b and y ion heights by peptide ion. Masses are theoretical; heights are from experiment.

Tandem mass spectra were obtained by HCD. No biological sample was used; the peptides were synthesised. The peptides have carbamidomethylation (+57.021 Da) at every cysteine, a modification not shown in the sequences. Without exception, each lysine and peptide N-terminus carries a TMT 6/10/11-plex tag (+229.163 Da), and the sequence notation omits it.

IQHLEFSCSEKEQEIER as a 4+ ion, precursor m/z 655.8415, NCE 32
175.119  1600 y1
304.690  6802 b3²⁺
343.254  900 b1
361.232  3000 b4²⁺
417.246  600 y3
425.753  6299 b5²⁺
471.313  4700 b2
499.287  900 b6²⁺
542.803  500 b7²⁺
546.288  300 y4
580.827  900 y7²⁺
606.659  300 b11³⁺
608.372  6699 b3
645.349  900 y8²⁺
674.347  600 y5
688.865  2000 y9²⁺
692.359  300 b13³⁺
717.351  300 y15³⁺
721.456  300 b4
735.373  500 b14³⁺
768.880  2500 y10²⁺
812.396  5898 y11²⁺
816.082  300 b16³⁺
850.498  400 b5
885.930  9102 y12²⁺
950.451  10000 y13²⁺
1006.993  2300 y14²⁺

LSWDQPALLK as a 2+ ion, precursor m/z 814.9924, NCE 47
343.254  10000 b1
376.276  7402 y1
430.286  6401 b2
489.360  2900 y2
602.444  1200 y3
616.366  900 b3
673.481  500 y4
731.393  6899 b4
770.534  1400 y5
859.451  1700 b5
898.592  100 y6
956.504  400 b6
1027.541  400 b7

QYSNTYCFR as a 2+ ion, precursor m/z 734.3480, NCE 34
175.119  6602 y1
322.187  2000 y2
358.229  10000 b1
482.218  1400 y3
521.292  3999 b2
608.324  2400 b3
645.281  1400 y4
722.367  3701 b4
746.329  900 y5
823.415  7100 b5
860.372  1600 y6
947.404  4099 y7
986.478  4399 b6
1110.467  5898 y8
1146.509  2000 b7
1293.577  1500 b8

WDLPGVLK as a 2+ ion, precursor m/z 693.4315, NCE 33
376.276  3899 y1
416.250  2000 b1
489.360  1600 y2
531.276  9800 b2
588.428  700 y3
644.361  6401 b3
645.450  500 y4
742.502  10000 y5
855.586  4500 y6
897.503  1300 b6
970.613  1899 y7
1010.587  1000 b7

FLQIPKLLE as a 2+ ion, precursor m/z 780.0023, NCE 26
377.239  3201 b1
490.323  3000 b2
593.392  1899 b6²⁺
618.381  3401 b3
649.934  4900 b7²⁺
706.476  10000 b8²⁺
731.465  7300 b4
828.539  7500 y5
941.623  1300 y6
1069.682  1600 y7
1182.766  800 y8

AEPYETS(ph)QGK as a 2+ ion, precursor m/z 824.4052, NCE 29
301.207  2300 b1
376.276  1200 y1
430.250  10000 b2
433.297  1801 y2
561.356  2200 y3
690.366  1000 b4
819.409  2400 b5
920.456  1000 b6
1218.561  1700 y8